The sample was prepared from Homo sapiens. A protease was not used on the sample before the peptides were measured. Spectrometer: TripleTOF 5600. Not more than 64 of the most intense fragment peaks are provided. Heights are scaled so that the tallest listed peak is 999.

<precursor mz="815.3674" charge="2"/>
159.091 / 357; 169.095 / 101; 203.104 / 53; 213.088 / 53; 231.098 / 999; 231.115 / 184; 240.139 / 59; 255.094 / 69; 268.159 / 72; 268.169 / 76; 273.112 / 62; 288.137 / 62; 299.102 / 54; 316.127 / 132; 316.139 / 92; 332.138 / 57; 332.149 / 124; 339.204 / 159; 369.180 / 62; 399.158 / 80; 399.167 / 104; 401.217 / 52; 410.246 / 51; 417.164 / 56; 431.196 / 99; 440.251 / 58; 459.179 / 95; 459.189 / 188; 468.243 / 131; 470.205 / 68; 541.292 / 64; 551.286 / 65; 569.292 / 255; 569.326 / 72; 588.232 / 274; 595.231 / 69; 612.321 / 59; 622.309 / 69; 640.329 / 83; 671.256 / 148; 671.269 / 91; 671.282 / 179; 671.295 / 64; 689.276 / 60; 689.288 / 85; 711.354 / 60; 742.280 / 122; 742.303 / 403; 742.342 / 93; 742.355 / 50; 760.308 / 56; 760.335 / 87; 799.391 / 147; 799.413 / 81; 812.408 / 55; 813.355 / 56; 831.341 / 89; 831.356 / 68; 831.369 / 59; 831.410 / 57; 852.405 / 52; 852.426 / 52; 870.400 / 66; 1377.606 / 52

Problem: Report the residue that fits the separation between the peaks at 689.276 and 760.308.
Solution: Peak-to-peak difference 71.032; matches alanine (A), residue mass 71.037.

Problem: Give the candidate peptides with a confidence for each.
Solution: [+42.0106]-TEWETAAPAVAETPD, probability 0.99

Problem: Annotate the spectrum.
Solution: 231.098 y_2, 332.149 y_3, 799.391 y_8, 273.112 b_2, 459.189 b_3, 588.232 b_4, 689.276 b_5, 760.308 b_6, 831.356 b_7, 213.088 y_2-H2O, 852.405 y_9-H2O, 255.094 b_2-H2O, 671.269 b_5-H2O, 742.303 b_6-H2O, 813.355 b_7-H2O, 431.196 a_3, 268.169 int PAV, 339.204 int APAV, 569.292 int PAVAET, 159.091 imm. W

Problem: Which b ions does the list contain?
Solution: b2, b3, b4, b5, b6 and b7.

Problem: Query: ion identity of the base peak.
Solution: m/z 231.098, ion y_2, the last 2 residues (PD), charge 1+.

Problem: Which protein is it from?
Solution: Small ribosomal subunit protein uS7 (RPS5, P46782), residues 2 to 16.